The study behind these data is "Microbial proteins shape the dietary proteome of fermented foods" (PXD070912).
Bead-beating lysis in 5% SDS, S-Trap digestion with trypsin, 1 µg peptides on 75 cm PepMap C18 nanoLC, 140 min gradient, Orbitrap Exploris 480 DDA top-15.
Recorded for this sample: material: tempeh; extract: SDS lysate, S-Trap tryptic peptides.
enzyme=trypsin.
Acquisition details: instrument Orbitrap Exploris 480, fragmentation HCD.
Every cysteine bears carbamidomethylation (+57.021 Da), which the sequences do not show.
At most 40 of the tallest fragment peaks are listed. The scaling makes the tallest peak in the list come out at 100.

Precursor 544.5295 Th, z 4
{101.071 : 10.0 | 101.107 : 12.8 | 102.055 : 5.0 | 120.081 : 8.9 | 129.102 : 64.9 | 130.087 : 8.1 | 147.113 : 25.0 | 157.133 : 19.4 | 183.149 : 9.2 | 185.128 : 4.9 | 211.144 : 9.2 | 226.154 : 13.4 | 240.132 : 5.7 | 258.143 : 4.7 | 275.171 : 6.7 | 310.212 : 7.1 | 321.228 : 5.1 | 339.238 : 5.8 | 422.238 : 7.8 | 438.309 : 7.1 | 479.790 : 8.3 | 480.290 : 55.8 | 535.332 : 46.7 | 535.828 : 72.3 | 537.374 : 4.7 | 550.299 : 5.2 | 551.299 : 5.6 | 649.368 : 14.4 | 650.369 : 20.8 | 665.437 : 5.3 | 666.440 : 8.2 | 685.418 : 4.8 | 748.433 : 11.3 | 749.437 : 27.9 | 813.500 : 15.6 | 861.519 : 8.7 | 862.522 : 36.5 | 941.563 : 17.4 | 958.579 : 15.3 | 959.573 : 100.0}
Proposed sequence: ALQKIMENQSEELEEKQK (60%)
Fragment assignments:
101.07 Imm-Q
101.11 Imm-K
102.06 Imm-E
129.10 y1-H2O
130.09 y1-NH3
147.11 y1
157.13 a2
185.13 b2
258.14 y2-NH3
275.17 y2
685.42 b6